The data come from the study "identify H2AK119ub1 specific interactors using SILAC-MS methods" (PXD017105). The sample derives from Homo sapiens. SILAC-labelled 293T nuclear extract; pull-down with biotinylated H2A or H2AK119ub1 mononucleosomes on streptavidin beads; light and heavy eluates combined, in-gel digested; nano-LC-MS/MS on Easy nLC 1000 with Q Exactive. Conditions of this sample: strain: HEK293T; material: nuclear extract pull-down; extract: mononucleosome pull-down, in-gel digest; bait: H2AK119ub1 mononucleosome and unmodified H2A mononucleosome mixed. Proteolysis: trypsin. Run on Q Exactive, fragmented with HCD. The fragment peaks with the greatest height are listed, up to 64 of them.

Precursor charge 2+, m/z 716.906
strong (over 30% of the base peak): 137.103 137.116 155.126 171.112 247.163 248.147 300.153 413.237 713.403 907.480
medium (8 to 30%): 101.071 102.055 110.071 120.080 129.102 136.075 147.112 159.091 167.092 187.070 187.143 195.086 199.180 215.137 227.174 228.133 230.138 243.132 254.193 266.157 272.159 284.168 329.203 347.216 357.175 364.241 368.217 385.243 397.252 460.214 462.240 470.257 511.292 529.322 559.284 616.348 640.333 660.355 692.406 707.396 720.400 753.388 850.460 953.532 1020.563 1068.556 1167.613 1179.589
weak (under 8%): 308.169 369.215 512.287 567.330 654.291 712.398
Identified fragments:
155.126	y1 +K(+8)
254.193	y2 +V
529.322	y4 +FQ
616.348	y5 +S
713.403	y6 +P
850.460	y7 +H
907.480	y8 +G
1020.563	y9 +L
567.330	y10 2+ +L
660.355	y12 2+ +GE
171.112	b2 +LG
300.153	b3 +E
413.237	b4 +L
720.400	b7 +LGH
137.116	y1-H2O
364.241	y3-H2O
512.287	y4-NH3
272.159	a3
385.243	a4
692.406	a7
167.092	internal-GH-CO
187.070	internal-GE
195.086	internal-GH
199.180	internal-LL-CO
215.137	internal-EL-CO
227.174	internal-LL
228.133	internal-QV
243.132	internal-EL
308.169	internal-LGH
460.214	internal-PSFQ
559.284	internal-PSFQV
101.071	imm. Q
102.055	imm. E
110.071	imm. H
120.080	imm. F
Proposed peptides: {"LGELLGHPSFQVK(+8)": 0.99}
Molecular formula: C60[13C]6H105N15[15N]2O18
Share of listed intensity explained: 67%
Backbone bonds with an ion: 11 of 12
Protein match: Nucleolar complex protein 4 homolog (NOC4L, Q9BVI4)
Residues: 103-115
Observed mass: 1431.797 Da